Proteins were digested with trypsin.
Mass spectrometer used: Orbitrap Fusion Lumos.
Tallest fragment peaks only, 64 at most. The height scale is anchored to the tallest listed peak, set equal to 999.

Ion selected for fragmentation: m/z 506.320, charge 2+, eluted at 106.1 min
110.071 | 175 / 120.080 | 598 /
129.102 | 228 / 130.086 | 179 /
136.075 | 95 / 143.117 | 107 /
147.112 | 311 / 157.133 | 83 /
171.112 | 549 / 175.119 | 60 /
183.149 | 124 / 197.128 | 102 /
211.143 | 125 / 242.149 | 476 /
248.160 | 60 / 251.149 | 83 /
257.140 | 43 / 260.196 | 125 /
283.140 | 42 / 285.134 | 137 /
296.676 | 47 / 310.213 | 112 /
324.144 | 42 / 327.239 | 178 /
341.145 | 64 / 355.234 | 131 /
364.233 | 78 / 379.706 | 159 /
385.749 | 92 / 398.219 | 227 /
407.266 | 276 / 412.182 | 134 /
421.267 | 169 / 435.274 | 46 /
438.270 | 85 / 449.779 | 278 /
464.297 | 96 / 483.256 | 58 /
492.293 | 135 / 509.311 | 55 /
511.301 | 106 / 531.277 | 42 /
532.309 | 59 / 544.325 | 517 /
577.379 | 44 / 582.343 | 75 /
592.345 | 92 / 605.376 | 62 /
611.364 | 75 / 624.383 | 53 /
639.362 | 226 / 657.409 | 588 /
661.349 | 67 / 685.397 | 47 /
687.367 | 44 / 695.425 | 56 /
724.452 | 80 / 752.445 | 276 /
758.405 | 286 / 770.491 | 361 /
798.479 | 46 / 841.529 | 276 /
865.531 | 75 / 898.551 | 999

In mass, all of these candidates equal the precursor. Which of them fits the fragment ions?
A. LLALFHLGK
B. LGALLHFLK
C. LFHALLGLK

Selected: B, LGALLHFLK. Matched b and y ions: 5 for A, 17 for B and 9 for C.

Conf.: 99%
Fragment matches:
- Imm-H, 110.07
- Imm-F, 120.08
- y1-18, 129.10
- y1-17, 130.09
- a2, 143.12
- y1, 147.11
- b2, 171.11
- b3, 242.15
- internal-LH, 251.15
- internal-HF-28, 257.14
- y2, 260.20
- internal-HF, 285.13
- a4, 327.24
- b4, 355.23
- internal-LLH, 364.23
- y6^2, 385.75
- internal-LHF, 398.22
- y3, 407.27
- y7^2, 421.27
- internal-ALLH, 435.27
- y8^2, 449.78
- internal-LLHF, 511.30
- y4, 544.33
- a6, 577.38
- b6, 605.38
- y5, 657.41
- a7, 724.45
- b7, 752.45
- y6, 770.49
- y7, 841.53
- b8, 865.53
- y8, 898.55